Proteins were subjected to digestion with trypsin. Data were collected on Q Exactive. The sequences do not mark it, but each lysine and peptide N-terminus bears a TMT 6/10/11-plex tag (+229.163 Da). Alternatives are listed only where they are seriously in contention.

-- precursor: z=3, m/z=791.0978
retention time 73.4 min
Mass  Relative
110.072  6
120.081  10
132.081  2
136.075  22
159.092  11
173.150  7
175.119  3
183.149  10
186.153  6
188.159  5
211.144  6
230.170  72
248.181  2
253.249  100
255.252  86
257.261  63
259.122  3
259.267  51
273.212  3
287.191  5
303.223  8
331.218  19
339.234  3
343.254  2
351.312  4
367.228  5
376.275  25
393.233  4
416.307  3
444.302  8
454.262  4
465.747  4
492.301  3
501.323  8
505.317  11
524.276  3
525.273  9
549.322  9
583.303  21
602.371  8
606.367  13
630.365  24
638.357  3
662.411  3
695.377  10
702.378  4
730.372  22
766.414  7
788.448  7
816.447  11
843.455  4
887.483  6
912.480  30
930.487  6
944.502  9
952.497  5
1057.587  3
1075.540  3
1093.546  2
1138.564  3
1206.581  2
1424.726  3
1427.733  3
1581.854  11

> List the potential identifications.
HSEFISYPIYLWTEK (confidence 99%)

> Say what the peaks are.
imm H at 110.072, imm F at 120.081, imm Y at 136.075, imm W at 159.092, cleaved tag at 230.170, a1 at 339.234, b1 at 367.228, y1 at 376.275, b2 at 454.262, b6^2 at 465.747, y2 at 505.317, b3 at 583.303, y3 at 606.367, a4 at 702.378, b4 at 730.372, b5 at 843.455, b6-H2O at 912.480, b6 at 930.487, b7-H2O at 1075.540, b7 at 1093.546